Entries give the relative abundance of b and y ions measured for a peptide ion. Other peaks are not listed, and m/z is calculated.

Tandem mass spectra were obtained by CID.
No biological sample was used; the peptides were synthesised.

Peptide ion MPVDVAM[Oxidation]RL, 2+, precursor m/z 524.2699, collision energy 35
229.101 36 b2; 288.203 28 y2; 303.176 6 y5++; 328.169 224 b3; 360.689 1 y6++;
410.223 56 y7++; 435.238 65 y3; 443.196 112 b4; 458.723 999 b8++; 458.750 999 y8++;
506.276 256 y4; 542.264 64 b5; 605.344 163 y5; 613.301 26 b6; 720.371 382 y6;
760.337 10 b7; 819.439 219 y7; 916.438 174 b8; 916.492 174 y8

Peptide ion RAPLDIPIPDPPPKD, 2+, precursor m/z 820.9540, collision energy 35
262.140 3 y2; 325.198 1 b3; 359.193 33 y3; 383.193 1 y7++; 438.282 13 b4;
456.245 65 y4; 487.295 1 b9++; 488.261 1 y9++; 553.298 788 y5; 553.309 788 b5;
593.335 3 b11++; 602.316 1 y11++; 641.861 5 b12++; 666.393 13 b6; 668.325 2 y6;
690.388 4 b13++; 707.385 4 y13++; 742.903 3 y14++; 754.435 18 b14++; 763.446 13 b7;
765.378 16 y7; 876.530 26 b8; 878.462 2 y8; 973.583 3 b9; 975.515 7 y9;
1088.599 999 y10; 1088.610 999 b10; 1185.663 5 b11; 1203.626 1 y11; 1282.715 1 b12;
1379.768 1 b13; 1413.762 2 y13; 1484.800 2 y14

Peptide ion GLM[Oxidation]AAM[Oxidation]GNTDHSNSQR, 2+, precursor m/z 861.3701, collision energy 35
303.178 24 y2; 318.148 64 b3; 389.185 29 b4; 390.210 154 y3; 460.222 138 b5;
504.252 231 y4; 558.245 18 y10++; 566.232 7 b11++; 591.284 606 y5; 607.258 119 b6;
631.763 37 y11++; 664.279 29 b7; 667.281 59 y12++; 702.800 307 y13++; 710.285 19 b14++;
728.343 845 y6; 774.314 20 b15++; 776.317 353 y14++; 778.322 98 b8; 832.859 33 y15++;
843.370 999 y7; 879.370 107 b9; 944.418 232 y8; 994.397 203 b10; 1058.461 150 y9;
1115.482 697 y10; 1131.456 311 b11; 1218.488 75 b12; 1262.518 345 y11; 1332.531 78 b13;
1333.555 153 y12; 1404.592 128 y13; 1419.563 50 b14; 1547.621 121 b15

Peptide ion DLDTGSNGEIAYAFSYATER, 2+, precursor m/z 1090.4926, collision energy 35
304.162 8 y2; 344.145 6 b3; 405.209 49 y3; 445.193 13 b4; 476.246 100 y4;
502.214 22 b5; 589.246 23 b6; 639.310 195 y5; 646.320 11 y11++; 703.289 40 b7;
726.342 536 y6; 739.352 13 y13++; 760.311 40 b8; 796.373 20 y14++; 839.889 22 y15++;
868.400 19 y16++; 873.410 608 y7; 889.353 139 b9; 918.924 133 y17++; 944.447 875 y8;
976.437 100 y18++; 1002.437 326 b10; 1032.979 17 y19++; 1073.475 449 b11; 1107.510 720 y9;
1178.548 999 y10; 1236.538 344 b12; 1291.632 443 y11; 1307.575 239 b13; 1420.674 75 y12;
1454.643 260 b14; 1477.696 192 y13; 1541.675 68 b15; 1591.739 113 y14; 1678.771 58 y15;
1704.739 53 b16; 1735.792 76 y16; 1775.776 48 b17; 1836.840 7 y17; 1876.824 24 b18;
1951.867 2 y18

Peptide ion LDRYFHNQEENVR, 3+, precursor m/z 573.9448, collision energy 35
175.119 57 y1; 193.113 1 b3++; 229.118 10 b2; 259.140 3 y4++; 274.187 61 y2;
274.645 61 b4++; 323.661 3 y5++; 348.179 4 b5++; 385.219 83 b3; 388.230 245 y3;
517.273 601 y4; 548.283 109 b4; 586.776 32 y9++; 602.281 264 b9++; 646.315 999 y5;
668.307 130 y10++; 695.351 482 b5; 723.823 163 b11++; 746.358 68 y11++; 773.358 182 b12++;
774.374 711 y6; 803.871 57 y12++; 832.410 747 b6; 888.417 615 y7; 946.453 83 b7;
1025.476 13 y8; 1074.512 9 b8; 1172.544 2 y9; 1203.554 3 b9; 1332.597 1 b10;
1335.608 1 y10; 1446.640 1 b11

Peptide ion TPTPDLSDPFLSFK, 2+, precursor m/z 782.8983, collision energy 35
294.181 29 y2; 300.155 55 b3; 381.213 122 y3; 397.208 4 b4; 427.226 28 y7++;
494.297 46 y4; 512.235 47 b5; 527.284 5 y9++; 584.798 7 y10++; 625.319 42 b6;
633.324 360 y11++; 641.366 10 y5; 683.848 635 y12++; 712.351 10 b7; 732.374 67 y13++;
738.419 999 y6; 827.378 584 b8; 853.445 112 y7; 924.431 7 b9; 940.477 295 y8;
1053.562 220 y9; 1071.499 33 b10; 1168.589 98 y10; 1184.583 62 b11; 1265.641 847 y11;
1271.615 30 b12; 1366.689 124 y12; 1418.684 22 b13; 1463.742 1 y13

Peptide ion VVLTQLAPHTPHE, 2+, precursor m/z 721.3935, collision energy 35
285.119 218 y2; 312.228 63 b3; 359.169 4 y6++; 382.172 498 y3; 413.276 77 b4;
451.230 24 y8++; 480.287 12 b9++; 483.220 207 y4; 515.259 29 y9++; 541.334 155 b5;
565.783 320 y10++; 579.338 64 b11++; 620.279 160 y5; 622.325 623 y11++; 647.867 461 b12++;
654.419 341 b6; 671.859 67 y12++; 725.456 32 b7; 788.369 999 y7; 822.508 21 b8;
901.453 589 y8; 959.567 182 b9; 1029.511 141 y9; 1060.615 272 b10; 1130.559 223 y10;
1157.668 14 b11; 1243.643 97 y11; 1294.727 3 b12; 1342.711 1 y12